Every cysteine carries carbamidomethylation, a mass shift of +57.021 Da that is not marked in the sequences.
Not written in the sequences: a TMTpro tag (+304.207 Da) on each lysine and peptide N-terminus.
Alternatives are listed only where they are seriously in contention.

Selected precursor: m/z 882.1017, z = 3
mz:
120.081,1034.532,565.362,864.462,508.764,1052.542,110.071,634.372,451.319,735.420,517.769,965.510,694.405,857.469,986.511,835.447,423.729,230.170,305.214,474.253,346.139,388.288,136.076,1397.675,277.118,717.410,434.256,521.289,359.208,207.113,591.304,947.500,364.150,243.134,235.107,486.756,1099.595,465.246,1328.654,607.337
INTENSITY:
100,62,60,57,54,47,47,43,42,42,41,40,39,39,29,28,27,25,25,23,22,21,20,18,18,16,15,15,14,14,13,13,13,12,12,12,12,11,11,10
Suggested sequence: SSAGIDHAEEMELLLENYYR (prob. 0.60)
Fragment ions: 110.07 is Imm-H | 835.45 is b_6 | 305.21 is intact tag | 136.08 is Imm-Y | 364.15 is y_5-NH3 2+ | 486.76 is b_7 2+ | 607.34 is b_4

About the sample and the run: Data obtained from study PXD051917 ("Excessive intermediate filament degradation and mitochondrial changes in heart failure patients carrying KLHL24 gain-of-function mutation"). Sample: Homo sapiens. Digestion: trypsin. Spectra were recorded on Orbitrap Exploris 480 using HCD fragmentation.